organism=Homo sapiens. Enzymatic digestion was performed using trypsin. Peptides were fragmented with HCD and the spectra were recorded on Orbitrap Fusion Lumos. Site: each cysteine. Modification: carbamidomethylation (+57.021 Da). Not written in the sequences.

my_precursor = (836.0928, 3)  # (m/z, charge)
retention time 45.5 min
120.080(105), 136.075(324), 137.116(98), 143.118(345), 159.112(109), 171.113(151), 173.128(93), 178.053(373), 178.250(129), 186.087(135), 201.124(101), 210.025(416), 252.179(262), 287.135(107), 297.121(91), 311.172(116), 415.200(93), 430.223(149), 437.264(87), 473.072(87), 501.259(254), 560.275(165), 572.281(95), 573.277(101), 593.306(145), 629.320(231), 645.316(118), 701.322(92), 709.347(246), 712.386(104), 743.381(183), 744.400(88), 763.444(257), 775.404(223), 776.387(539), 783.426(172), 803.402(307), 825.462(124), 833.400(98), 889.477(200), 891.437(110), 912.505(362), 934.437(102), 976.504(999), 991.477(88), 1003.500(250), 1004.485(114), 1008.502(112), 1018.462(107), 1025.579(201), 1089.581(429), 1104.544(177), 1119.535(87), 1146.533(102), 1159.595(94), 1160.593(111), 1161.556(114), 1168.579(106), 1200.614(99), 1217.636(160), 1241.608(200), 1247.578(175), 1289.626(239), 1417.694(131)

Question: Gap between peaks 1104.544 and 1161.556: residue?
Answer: Gap: 57.012 | Match: glycine (G) | Residue mass: 57.021

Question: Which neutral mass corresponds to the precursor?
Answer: Take the m/z, subtract 1.00728, multiply what remains by 3, and you get 2505.257 Da.

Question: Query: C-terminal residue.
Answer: K = lysine.

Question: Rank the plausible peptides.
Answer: AVTGYK[+8.0142]DPYTGQQISLFQAM[+15.9949]QK[+8.0142] 99%

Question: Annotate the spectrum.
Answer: 430.223 [y3+], 501.259 [y4+], 629.320 [y5+], 776.387 [y6+], 889.477 [y7+], 976.504 [y8+], 1089.581 [y9+], 1217.636 [y10+], 1168.579 [y20++], 171.113 [b2+], 743.381 [b7+], 1003.500 [b9+], 1104.544 [b10+], 1161.556 [b11+], 1289.626 [b12+], 645.316 [b12++], 1417.694 [b13+], 709.347 [b13++], 137.116 [y1-H2O+], 712.386 [y6-CH4SO+], 912.505 [y8-CH4SO+], 1200.614 [y10-NH3+], 311.172 [b4-H2O+], 572.281 [b11-H2O++], 143.118 [a2+], 173.128 [int. VT-CO], 186.087 [int. GQ], 201.124 [int. VT], 287.135 [int. TGQ], 120.080 [F immonium], 136.075 [Y immonium]

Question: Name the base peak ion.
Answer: m/z 976.504 is assigned as y8+, that is, the last 8 residues (SLFQAMQK), charge 1+.

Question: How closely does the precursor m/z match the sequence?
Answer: A theoretical m/z of 836.0921 puts the error at +0.8 ppm.

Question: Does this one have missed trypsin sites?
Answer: No site was missed.

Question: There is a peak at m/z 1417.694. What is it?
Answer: The ion b13+ accounts for m/z 1417.694: the first 13 residues (AVTGYKDPYTGQQ), charge 1+.